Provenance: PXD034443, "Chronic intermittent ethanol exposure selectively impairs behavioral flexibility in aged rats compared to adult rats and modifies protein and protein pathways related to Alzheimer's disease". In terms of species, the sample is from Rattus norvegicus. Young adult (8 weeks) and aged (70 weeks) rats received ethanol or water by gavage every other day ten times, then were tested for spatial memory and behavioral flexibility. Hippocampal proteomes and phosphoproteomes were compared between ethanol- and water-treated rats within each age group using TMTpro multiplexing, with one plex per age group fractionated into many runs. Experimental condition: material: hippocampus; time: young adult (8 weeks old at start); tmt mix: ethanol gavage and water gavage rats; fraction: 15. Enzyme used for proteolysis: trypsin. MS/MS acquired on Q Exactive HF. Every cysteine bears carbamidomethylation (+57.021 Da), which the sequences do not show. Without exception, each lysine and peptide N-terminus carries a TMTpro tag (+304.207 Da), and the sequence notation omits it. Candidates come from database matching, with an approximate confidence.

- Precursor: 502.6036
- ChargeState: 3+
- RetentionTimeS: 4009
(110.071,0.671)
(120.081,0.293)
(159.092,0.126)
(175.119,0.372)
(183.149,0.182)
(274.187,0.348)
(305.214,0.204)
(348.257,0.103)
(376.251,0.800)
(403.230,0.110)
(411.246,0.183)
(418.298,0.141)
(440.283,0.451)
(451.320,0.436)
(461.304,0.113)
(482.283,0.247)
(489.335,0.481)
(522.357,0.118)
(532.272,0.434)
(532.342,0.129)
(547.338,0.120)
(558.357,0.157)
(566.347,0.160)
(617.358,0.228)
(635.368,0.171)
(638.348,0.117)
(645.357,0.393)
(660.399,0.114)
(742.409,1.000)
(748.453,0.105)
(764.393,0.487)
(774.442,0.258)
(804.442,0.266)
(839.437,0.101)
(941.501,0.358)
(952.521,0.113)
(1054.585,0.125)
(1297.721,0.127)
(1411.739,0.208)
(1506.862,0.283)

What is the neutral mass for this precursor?
Mass (neutral) 1504.789 Da, computed as (m/z − 1.00728) × 3.

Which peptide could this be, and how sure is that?
- ALCDPLEEVR	99%

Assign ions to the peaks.
742.409 -> y6; 376.251 -> b1; 764.393 -> b4; 489.335 -> b2; 532.272 -> y4; 645.357 -> y5; 175.119 -> y1; 274.187 -> y2; 305.214 -> cleaved tag; 403.230 -> y3; 348.257 -> a1
Likely co-fragmented peptide: LEQEHLLEDIAHVR [z=4] - 411.246 -> y3; 482.283 -> y4; 547.338 -> b2; 804.442 -> b4; 839.437 -> y7; 941.501 -> b5; 952.521 -> y8; 1054.585 -> b6; 1411.739 -> b9